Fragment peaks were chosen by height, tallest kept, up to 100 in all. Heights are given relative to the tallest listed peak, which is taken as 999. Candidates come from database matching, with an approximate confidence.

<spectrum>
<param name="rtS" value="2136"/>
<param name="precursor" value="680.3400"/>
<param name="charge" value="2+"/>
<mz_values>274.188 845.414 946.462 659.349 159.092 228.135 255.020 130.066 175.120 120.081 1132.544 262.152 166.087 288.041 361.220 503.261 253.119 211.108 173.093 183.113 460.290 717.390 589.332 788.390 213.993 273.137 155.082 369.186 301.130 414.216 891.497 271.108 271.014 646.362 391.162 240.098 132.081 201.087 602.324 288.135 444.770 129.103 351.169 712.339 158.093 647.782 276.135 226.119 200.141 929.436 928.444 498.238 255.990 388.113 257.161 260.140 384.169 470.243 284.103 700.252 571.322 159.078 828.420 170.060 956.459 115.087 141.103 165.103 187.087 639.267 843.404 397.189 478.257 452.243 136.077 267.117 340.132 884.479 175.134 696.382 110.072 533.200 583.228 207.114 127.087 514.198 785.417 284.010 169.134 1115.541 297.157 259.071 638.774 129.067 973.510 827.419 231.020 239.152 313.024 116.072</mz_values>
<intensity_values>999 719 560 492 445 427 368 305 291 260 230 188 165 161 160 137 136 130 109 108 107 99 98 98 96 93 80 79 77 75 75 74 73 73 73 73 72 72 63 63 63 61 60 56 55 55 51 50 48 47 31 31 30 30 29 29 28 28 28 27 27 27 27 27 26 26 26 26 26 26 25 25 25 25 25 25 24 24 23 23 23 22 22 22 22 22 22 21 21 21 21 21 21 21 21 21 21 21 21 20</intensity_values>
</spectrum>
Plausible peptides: {"INWTGEGVNDVR": 0.99}
Mods: none
Formula: C58H90N18O20
Calculated mass: 1358.6579 Da
Matched intensity: 53%
Protein: Drebrin-like protein (DBNL, Q9UJU6)
Protein's organism: Homo sapiens
Order not shown by the fragments: I1-N2, N9-D10
Fragment matches: 158.09 = y1-NH3 | 159.08 = internal-TG | 159.09 = imm(W) | 175.12 = y1 | 200.14 = a2 | 211.11 = b2-NH3 | 228.14 = b2 | 257.16 = y2-NH3 | 260.14 = internal-WT-CO | 273.14 = internal-NW-CO | 274.19 = y2 | 288.14 = internal-WT | 301.13 = internal-NW | 397.19 = b3-NH3 | 414.22 = b3 | 498.24 = b4-NH3 | 503.26 = y4 | 602.32 = y5 | 659.35 = y6 | 788.39 = y7 | 845.41 = y8 | 928.44 = y9-H2O | 929.44 = y9-NH3 | 946.46 = y9 | 1132.54 = y10

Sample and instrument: The biological material was derived from Homo sapiens. Fragmented by HCD.